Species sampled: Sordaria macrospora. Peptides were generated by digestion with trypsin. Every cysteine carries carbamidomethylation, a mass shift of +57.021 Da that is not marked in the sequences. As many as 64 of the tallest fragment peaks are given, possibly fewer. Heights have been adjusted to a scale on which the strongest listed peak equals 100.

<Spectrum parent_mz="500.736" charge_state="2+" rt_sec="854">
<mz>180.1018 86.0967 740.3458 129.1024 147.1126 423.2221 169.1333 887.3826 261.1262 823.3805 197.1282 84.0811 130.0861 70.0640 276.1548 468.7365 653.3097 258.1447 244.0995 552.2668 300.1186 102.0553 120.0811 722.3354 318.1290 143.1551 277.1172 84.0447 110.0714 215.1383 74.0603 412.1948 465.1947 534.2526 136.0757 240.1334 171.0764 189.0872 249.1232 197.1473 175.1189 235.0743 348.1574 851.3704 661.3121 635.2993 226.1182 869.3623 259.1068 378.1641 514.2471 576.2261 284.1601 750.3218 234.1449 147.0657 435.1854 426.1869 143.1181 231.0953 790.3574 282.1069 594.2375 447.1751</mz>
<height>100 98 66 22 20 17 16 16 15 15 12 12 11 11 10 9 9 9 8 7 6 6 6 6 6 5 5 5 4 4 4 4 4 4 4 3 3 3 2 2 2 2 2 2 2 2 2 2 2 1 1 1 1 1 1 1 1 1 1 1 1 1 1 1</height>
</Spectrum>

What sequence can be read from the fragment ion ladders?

The precursor m/z of 500.736 at charge 2+ translates to a neutral mass of 999.457 Da.

y ladder from the C-terminus, baseline water + proton = 19.018:
y1 147.1126: +128.0948 = K
y2 276.1548: +129.0422 = E
y3 423.2221: +147.0673 = F
y4 552.2668: +129.0447 = E
y5 653.3097: +101.0429 = T
y6 740.3458: +87.0361 = S
y7 887.3826: +147.0368 = M(+15.99)
From the final y ion to the full peptide (MH+): 113.08 = L/I

The b series goes from the N-terminus, and its starting value is a proton (1.007):
b2 261.1262: +260.1189 = a gap, perhaps L/I + M(+15.99), or P + Y
b3 348.1574: +87.0312 = S

Peptide match LM(+15.99)STEFEK; calc. mass 999.458 Da. The steps do not tell L from I, so the letters chosen there are not shown by the ladders.

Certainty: almost certain, 99%
Peaks accounted for: 74.0603 imm(T), 84.0447 imm(E-H2O), 84.0811 imm(K-NH3), 86.0967 imm(L/I), 102.0553 imm(E), 120.0811 imm(F), 129.1024 y1-H2O, 130.0861 y1-NH3, 147.1126 y1, 171.0764 internal ST-H2O, 189.0872 internal ST, 197.1282 b2-CH4SO, 231.0953 internal TE, 235.0743 internal M(+15.99)S, 249.1232 internal EF-CO, 258.1447 y2-H2O, 259.1068 internal EF-H2O, 261.1262 b2, 276.1548 y2, 277.1172 internal EF, 284.1601 b3-CH4SO, 300.1186 internal STE-H2O, 318.1290 internal STE, 348.1574 b3, 378.1641 internal TEF, 423.2221 y3, 435.1854 y7-H2O^2, 465.1947 internal STEF, 468.7365 parent-CH4SO^2, 514.2471 b5-CH4SO, 534.2526 y4-H2O, 552.2668 y4, 635.2993 y5-H2O, 653.3097 y5, 722.3354 y6-H2O, 740.3458 y6, 790.3574 b7-CH4SO, 823.3805 y7-CH4SO, 869.3623 y7-H2O, 887.3826 y7